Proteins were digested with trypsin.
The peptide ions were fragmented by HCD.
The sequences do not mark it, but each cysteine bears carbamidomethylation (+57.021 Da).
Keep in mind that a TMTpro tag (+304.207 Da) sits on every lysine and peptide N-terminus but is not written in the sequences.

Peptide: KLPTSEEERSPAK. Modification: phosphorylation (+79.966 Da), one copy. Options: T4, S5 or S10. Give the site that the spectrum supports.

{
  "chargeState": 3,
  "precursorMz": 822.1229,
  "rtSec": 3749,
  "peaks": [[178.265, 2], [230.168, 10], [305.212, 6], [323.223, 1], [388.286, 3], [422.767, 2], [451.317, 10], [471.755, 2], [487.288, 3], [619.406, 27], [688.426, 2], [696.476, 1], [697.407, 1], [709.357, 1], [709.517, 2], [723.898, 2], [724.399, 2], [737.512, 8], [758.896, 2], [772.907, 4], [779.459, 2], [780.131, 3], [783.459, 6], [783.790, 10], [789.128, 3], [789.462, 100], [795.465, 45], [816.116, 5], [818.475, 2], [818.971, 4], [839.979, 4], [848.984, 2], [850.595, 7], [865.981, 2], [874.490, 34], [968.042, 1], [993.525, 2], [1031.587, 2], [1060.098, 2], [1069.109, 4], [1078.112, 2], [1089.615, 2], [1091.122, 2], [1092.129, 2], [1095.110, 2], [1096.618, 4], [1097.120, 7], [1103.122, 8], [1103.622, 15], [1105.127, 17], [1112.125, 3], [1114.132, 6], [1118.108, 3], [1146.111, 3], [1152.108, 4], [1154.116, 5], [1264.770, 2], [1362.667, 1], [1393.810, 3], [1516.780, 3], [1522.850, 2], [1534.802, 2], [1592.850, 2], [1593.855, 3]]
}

The modification must be on S10, not on S5, to fit b9++ at 839.979, b7+ at 1393.810 and b8+ at 1522.850. A modification at S10 accounts for b9++ at 839.979, b7+ at 1393.810 and b8+ at 1522.850, whereas one at T4 does not. Modified at S10: KLPTSEEERS[Phospho]PAK.

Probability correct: 99%
Peak labels:
tag ion 305.212
y5-H3PO4++ 422.767
y1+ 451.317
y5++ 471.755
y6-H3PO4++ 487.288
y3+ 619.406
y4-H3PO4+ 688.426
b7++ 697.407
a1+ 709.517
b1+ 737.512
y11-H3PO4++ 758.896
p-H3PO4+++ 789.462
p-H2O+++ 816.116
b9++ 839.979
b2+ 850.595
b10-H3PO4++ 874.490
b6+ 1264.770
b7+ 1393.810
y11-H3PO4+ 1516.780
b8+ 1522.850